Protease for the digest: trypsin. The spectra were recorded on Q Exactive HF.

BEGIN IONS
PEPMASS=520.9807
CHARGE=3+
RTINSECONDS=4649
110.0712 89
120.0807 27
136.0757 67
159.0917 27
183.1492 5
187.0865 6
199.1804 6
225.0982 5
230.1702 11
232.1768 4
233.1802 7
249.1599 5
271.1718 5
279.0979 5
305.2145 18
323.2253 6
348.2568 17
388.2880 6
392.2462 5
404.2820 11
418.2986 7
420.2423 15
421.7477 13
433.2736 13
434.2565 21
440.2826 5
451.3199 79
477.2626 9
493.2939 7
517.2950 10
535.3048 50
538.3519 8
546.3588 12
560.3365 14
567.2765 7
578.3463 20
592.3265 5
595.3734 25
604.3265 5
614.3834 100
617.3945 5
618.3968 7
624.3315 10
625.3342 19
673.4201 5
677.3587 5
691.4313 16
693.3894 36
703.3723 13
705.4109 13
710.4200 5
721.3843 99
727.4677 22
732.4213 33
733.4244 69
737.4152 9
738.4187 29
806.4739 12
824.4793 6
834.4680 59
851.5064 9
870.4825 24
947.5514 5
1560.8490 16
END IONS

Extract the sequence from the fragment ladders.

At charge 3+, a precursor m/z of 520.9807 gives a neutral mass of 1559.920 Da.

The y-ion series, read from the C-terminus, with a start of 19.018 (water plus a proton):
y1 451.3199: +432.3021 = K(+304.21)
y2 614.3834: +163.0635 = Y
y3 727.4677: +113.0843 = L/I
Final y -> MH+: 833.46 = an open gap

Here is the b series, read from the N-terminus and starting from a proton (1.007):
b1 434.2565: +433.2492 = E with the terminal +304.21
b2 535.3048: +101.0483 = T
b3 721.3843: +186.0795 = W
b4 834.4680: +113.0837 = L/I
b5 947.5514: +113.0834 = L/I
Final b -> MH+ less water: 595.37 = a mass that would fit K(+304.21) + Y

The peptide in the match is [TMTpro]-ETWLIYK[TMTpro], at 1559.921 Da by calculation. The ladders do not distinguish L from I.

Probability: 99%
Annotation:
- y1, 451.3199
- y2, 614.3834
- y3, 727.4677
- b1, 434.2565
- b2, 535.3048
- b3, 721.3843
- b4, 834.4680
- b5, 947.5514
- b2-H2O, 517.2950
- b3-H2O, 703.3723
- a3, 693.3894
- a4, 806.4739
- Y immonium, 136.0757
- W immonium, 159.0917
- whole tag, 305.2145